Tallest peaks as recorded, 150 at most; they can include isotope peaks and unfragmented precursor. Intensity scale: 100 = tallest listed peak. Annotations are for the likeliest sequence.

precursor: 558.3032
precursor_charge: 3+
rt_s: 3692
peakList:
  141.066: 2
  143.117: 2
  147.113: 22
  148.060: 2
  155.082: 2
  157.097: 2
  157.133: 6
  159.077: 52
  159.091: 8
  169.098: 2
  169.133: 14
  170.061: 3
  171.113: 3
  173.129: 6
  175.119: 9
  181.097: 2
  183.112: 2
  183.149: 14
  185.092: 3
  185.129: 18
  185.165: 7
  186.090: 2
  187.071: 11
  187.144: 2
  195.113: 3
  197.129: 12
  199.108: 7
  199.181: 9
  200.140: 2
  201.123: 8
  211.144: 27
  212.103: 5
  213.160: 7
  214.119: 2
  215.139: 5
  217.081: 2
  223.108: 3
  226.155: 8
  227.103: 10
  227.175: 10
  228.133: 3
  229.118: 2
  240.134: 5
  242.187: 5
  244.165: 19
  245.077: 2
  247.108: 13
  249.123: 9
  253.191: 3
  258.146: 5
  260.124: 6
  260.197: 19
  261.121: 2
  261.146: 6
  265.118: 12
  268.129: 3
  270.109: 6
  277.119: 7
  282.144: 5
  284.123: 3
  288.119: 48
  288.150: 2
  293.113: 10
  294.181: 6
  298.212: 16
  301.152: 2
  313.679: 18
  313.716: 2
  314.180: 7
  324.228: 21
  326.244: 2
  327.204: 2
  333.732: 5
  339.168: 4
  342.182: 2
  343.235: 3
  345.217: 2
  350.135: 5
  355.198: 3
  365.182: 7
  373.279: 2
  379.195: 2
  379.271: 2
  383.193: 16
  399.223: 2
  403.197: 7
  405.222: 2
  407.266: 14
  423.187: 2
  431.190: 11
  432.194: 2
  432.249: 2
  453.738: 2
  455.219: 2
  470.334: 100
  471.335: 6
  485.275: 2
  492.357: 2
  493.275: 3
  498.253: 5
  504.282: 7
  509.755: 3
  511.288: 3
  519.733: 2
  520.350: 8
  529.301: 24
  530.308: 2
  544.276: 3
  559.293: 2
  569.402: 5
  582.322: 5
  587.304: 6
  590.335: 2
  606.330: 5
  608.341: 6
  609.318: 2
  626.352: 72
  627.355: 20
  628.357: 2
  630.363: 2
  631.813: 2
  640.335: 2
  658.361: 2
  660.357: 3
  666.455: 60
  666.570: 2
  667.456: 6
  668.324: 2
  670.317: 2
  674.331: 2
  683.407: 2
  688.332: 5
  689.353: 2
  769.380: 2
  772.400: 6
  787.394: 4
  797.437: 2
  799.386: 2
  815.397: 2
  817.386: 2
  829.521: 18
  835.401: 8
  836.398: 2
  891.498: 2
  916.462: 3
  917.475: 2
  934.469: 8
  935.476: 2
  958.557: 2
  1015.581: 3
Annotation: 147.113 y1 | 244.165 y2 | 345.217 y3 | 432.249 y4 | 529.301 y5 | 626.352 y6 | 313.679 y6++ | 277.119 b2 | 504.282 b4 | 787.394 b7 | 934.469 b8 | 226.155 y2-H2O | 327.204 y3-H2O | 511.288 y5-H2O | 608.341 y6-H2O | 916.462 b8-H2O | 249.123 a2 | 282.144 internal-PPS | 284.123 internal-PEG | 383.193 internal-VPEG | 431.190 internal-PEGF | 544.276 internal-PEGFI | 314.180 y6++ iso1 | 432.194 internal-PEGF iso1 | 530.308 y5 iso1 | 627.355 y6 iso1 | 628.357 y6 iso2 | 935.476 b8 iso1
Candidate sequences:
* FEKVPEGFIPPSTPK, probability 99%
Calculated mass: 1671.8872 Da
Bond coverage: 10 of 14
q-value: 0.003
Protein: Beta-galactosidase (GLB1, A0A3Q2ID54)
Residues: 369-383
Species: Equus caballus
Neutral mass: 1671.888 Da

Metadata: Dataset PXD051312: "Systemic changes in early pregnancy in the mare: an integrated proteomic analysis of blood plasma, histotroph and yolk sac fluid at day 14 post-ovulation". Source organism: Equus caballus. Proteins were digested with trypsin. Fragmentation type: HCD.